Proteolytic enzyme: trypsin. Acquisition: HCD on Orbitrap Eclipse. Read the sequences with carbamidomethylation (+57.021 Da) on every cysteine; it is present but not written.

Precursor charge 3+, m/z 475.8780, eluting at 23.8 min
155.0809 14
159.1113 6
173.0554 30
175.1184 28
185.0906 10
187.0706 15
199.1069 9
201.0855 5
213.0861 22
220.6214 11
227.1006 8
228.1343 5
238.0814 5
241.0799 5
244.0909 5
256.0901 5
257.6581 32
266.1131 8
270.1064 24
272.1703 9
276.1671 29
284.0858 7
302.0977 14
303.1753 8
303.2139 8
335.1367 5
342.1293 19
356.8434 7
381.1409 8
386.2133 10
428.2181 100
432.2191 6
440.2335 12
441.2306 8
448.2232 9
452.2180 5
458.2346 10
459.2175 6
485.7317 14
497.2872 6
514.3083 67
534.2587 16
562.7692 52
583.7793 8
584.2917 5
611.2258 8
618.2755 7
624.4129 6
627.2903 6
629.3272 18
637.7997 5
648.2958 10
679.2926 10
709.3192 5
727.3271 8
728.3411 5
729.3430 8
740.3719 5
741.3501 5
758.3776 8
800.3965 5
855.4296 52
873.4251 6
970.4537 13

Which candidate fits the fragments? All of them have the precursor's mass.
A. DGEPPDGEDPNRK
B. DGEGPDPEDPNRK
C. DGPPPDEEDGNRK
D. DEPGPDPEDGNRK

B, that is, DGEGPDPEDPNRK. The matched b and y ions number 10 for A, 13 for B, 4 for C and 3 for D.

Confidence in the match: near certain
Marked peaks: int(GP) (155.0809), b2 (173.0554), int(PD-CO) (185.0906), int(GE) (187.0706), int(PE-CO) (199.1069), int(PD) (213.0861), int(PE) (227.1006), int(GEG) (244.0909), y4++ (257.6581), int(GPD) (270.1064), b3-H2O (284.0858), b3 (302.0977), y2 (303.2139), int(DPE) (342.1293), y7++ (428.2181), y8++ (485.7317), y4-NH3 (497.2872), y4 (514.3083), y9++ (534.2587), y10++ (562.7692), y11++ (627.2903), y6-H2O (740.3719), y6-NH3 (741.3501), y6 (758.3776), y7 (855.4296), y8 (970.4537)